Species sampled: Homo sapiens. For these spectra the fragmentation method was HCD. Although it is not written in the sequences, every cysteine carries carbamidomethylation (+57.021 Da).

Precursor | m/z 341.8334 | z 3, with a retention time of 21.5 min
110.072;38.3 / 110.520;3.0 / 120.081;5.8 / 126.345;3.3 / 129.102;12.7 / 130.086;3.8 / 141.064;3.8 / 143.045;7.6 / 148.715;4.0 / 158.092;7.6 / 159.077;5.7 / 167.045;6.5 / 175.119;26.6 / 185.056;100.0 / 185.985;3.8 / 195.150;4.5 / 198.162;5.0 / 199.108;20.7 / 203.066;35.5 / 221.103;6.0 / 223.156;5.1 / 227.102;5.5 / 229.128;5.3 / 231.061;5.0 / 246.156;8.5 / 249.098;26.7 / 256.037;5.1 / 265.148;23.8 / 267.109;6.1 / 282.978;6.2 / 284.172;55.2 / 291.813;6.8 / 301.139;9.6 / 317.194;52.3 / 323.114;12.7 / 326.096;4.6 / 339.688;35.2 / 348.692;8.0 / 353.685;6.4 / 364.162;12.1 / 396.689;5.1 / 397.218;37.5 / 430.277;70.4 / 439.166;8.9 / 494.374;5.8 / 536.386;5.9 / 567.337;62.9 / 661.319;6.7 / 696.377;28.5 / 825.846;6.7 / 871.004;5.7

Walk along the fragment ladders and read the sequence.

The uncharged mass of the precursor at m/z 341.8334 (3+) is 1022.478 Da.

We read the y series from the C-terminus, starting from water plus a proton (19.018):
y1 175.119: +156.101 = R
y2 246.156: +71.037 = A
y3 317.194: +71.038 = A
y4 430.277: +113.083 = L/I
y5 567.337: +137.060 = H
y6 696.377: +129.040 = E
Between the last y ion and the whole peptide (MH+): 327.11 = a gap that this step does not resolve

Result: [327.11 Da]EHLAAR, incomplete where a mass is shown. I and L are not distinguished.

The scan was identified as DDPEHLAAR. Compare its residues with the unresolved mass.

327.11 = DDP (calculated 327.107)
Peptide mass: 1022.478 Da (calculated).

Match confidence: 0.99
Peaks accounted for: y1 at 175.119 | y2 at 246.156 | y3 at 317.194 | y4 at 430.277 | y5 at 567.337 | y5^2+ at 284.172 | y6 at 696.377 | y6^2+ at 348.692 | y7^2+ at 397.218 | y7^3+ at 265.148 | b2 at 231.061 | y1-NH3 at 158.092 | y2-NH3 at 229.128 | y6-H2O^2+ at 339.688 | a2 at 203.066 | internal-PE-CO at 199.108 | internal-PE at 227.102 | internal-EH-H2O at 249.098 | internal-EH at 267.109 | internal-PEH at 364.162 | Imm-H at 110.072